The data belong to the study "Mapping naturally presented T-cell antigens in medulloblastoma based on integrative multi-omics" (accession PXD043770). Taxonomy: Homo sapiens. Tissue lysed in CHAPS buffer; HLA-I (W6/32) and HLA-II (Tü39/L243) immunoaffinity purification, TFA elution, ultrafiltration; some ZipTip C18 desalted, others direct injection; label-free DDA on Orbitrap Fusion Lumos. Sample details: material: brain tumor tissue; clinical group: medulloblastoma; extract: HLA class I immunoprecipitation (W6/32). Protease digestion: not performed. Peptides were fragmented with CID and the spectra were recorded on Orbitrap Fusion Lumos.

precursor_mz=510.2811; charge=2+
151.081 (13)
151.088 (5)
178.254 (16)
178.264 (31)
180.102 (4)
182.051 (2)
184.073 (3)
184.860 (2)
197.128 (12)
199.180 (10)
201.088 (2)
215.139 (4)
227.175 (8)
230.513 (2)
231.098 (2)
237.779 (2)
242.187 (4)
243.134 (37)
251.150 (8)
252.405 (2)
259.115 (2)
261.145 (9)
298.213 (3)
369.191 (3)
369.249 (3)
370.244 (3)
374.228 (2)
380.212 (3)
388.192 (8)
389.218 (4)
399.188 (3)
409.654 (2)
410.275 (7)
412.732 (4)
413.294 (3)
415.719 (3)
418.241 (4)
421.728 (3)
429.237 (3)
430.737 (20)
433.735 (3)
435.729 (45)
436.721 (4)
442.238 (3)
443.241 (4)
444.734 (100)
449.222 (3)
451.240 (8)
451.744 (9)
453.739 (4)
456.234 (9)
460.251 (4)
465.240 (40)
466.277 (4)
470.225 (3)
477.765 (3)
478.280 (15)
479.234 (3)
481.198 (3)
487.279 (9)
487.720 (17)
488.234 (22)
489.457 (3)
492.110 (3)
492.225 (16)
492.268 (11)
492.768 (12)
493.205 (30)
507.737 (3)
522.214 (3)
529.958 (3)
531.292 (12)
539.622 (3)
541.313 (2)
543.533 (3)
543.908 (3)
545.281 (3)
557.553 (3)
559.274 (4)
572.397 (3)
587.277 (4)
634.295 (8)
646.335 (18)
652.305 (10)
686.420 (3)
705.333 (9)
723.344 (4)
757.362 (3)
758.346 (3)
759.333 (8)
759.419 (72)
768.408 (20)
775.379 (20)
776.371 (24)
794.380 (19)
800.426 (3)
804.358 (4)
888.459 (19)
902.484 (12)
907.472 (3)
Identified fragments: {"261.145": "y2+ +EL", "374.228": "y3+ +L", "453.739": "y7++", "545.281": "b4+", "646.335": "b5+ +T", "759.419": "b6+ +L", "380.212": "b6++", "888.459": "b7+ +E", "444.734": "b7++", "243.134": "y2-H2O+", "197.128": "b2-CH4SO+", "435.729": "b7-H2O++", "478.280": "precursor-CH4SO++"}
Call: IM(ox)RQTLEL
ID confidence: tentative
Competing matches: IM(ox)RQTLEI - tentative
The sequence fits with Ile and with Leu.
Measured neutral mass: 1018.548 Da